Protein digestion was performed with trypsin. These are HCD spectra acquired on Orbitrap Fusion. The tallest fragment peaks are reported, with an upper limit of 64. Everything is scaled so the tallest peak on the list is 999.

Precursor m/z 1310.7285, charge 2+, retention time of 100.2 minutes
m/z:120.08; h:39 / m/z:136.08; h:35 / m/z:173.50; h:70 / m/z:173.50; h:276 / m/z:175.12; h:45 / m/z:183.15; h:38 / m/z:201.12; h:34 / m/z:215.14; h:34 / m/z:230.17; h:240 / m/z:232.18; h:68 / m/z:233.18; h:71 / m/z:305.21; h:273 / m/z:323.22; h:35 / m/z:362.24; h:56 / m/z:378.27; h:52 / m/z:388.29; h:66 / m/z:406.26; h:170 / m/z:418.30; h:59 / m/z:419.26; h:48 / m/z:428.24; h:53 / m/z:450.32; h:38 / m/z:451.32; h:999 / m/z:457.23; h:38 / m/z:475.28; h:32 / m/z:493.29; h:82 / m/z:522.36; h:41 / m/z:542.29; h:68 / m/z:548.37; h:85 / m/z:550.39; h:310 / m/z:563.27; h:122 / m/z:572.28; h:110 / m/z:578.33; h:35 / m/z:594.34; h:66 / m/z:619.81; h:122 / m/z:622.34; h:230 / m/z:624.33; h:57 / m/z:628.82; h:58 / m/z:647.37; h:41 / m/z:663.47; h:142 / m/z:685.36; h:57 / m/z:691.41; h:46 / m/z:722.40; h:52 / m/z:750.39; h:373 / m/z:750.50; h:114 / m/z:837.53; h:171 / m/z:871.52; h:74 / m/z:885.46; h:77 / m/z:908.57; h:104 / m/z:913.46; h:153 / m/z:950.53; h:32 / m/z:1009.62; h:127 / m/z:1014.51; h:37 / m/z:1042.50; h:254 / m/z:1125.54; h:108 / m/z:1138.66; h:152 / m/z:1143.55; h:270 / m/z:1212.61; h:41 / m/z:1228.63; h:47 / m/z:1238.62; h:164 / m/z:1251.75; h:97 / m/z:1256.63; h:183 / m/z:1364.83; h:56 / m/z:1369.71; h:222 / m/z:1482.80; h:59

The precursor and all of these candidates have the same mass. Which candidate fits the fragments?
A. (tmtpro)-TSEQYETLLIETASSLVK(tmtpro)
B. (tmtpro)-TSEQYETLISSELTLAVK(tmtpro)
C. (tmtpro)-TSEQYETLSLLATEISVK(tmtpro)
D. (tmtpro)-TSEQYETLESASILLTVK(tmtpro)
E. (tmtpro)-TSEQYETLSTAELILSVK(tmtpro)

Option: A; peptide: (tmtpro)-TSEQYETLLIETASSLVK(tmtpro). Matching the b and y ions to the spectrum gives 20 for A, 13 for B, 12 for C, 11 for D and 12 for E.

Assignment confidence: 0.99
What each peak is: 451.32 = y1; 550.39 = y2; 663.47 = y3; 750.50 = y4; 837.53 = y5; 908.57 = y6; 1009.62 = y7; 1138.66 = y8; 1251.75 = y9; 1364.83 = y10; 406.26 = b1; 493.29 = b2; 622.34 = b3; 750.39 = b4; 913.46 = b5; 1042.50 = b6; 1143.55 = b7; 1256.63 = b8; 1369.71 = b9; 1482.80 = b10; 475.28 = b2-H2O; 1125.54 = b7-H2O; 1238.62 = b8-H2O; 378.27 = a1; 594.34 = a3; 722.40 = a4; 885.46 = a5; 1014.51 = a6; 1228.63 = a8; 201.12 = internal-SL; 215.14 = internal-TL; 136.08 = Imm-Y; 305.21 = whole tag